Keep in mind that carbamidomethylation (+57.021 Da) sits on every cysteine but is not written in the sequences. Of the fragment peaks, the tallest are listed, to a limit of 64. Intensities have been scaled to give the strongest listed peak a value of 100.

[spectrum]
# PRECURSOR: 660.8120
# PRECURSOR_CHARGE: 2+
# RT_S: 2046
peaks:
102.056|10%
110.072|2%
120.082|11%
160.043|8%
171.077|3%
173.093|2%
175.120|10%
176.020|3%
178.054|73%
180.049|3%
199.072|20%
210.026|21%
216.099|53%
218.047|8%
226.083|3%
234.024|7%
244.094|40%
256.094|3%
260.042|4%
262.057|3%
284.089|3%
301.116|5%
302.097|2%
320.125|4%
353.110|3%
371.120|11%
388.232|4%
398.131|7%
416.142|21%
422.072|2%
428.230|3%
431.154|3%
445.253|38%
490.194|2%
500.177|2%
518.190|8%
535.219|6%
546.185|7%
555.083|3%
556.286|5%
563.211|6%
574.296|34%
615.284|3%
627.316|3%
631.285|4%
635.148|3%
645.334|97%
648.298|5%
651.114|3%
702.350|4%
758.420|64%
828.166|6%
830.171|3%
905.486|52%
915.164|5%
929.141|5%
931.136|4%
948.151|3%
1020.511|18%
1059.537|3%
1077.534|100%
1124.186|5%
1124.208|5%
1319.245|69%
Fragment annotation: 102.056 -> Imm-E, 120.082 -> Imm-F, 216.099 -> a3, 226.083 -> b3-H2O, 244.094 -> b3, 284.089 -> int(EGD-H2O), 301.116 -> int(GEGG), 302.097 -> int(EGD), 320.125 -> int(GDF), 388.232 -> y4, 428.230 -> y5-NH3, 445.253 -> y5, 556.286 -> y6-H2O, 574.296 -> y6, 702.350 -> y8, 1077.534 -> y11
Candidates:
* GEGDFLAGEGGVRG: 50%
* GEGDFLAEGGGVRG: 15%
Measured neutral mass: 1319.609 Da

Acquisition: In terms of species, the sample is from Homo sapiens. The sample: material: serum. Digestion protocol: none (no protease). Instrument | Q Exactive.